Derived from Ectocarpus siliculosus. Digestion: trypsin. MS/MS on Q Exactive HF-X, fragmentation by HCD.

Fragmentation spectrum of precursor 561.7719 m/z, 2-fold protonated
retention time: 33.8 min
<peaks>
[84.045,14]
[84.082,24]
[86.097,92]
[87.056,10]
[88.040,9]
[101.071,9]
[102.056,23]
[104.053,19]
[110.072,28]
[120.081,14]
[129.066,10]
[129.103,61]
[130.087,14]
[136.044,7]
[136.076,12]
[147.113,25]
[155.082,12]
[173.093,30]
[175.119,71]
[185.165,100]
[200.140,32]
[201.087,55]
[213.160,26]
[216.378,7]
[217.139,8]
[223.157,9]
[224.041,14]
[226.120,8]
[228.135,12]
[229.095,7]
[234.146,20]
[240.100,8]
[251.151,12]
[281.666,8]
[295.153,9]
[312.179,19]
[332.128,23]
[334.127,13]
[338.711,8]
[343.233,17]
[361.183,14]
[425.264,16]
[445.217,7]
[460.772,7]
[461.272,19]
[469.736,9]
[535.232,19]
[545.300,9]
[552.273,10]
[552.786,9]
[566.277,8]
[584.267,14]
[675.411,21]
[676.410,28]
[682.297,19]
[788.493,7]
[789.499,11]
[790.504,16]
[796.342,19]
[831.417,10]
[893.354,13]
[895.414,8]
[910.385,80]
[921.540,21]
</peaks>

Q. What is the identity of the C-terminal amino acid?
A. Arginine (R)

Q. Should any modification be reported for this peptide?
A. Yes. Modification entry: propionamide on C6.

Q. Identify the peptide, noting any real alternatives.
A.
* VINNFC(+71.04)GER, probability 90%

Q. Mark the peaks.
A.
a2 185.17
Imm-L/I 86.10
y7 910.39
y1 175.12
b2 213.16
Imm-E 102.06
y4 535.23
y6 796.34
y5 682.30
y3 361.18
Imm-F 120.08
Imm-E-H2O 84.05
y7-NH3 893.35
Imm-N 87.06

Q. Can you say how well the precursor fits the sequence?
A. The deviation from the calculated m/z of 561.7717 is +0.4 ppm.

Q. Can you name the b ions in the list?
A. b2.

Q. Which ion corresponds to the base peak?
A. m/z 185.165 is identified as a2, representing the first 2 residues (VI), charge 1+, minus CO.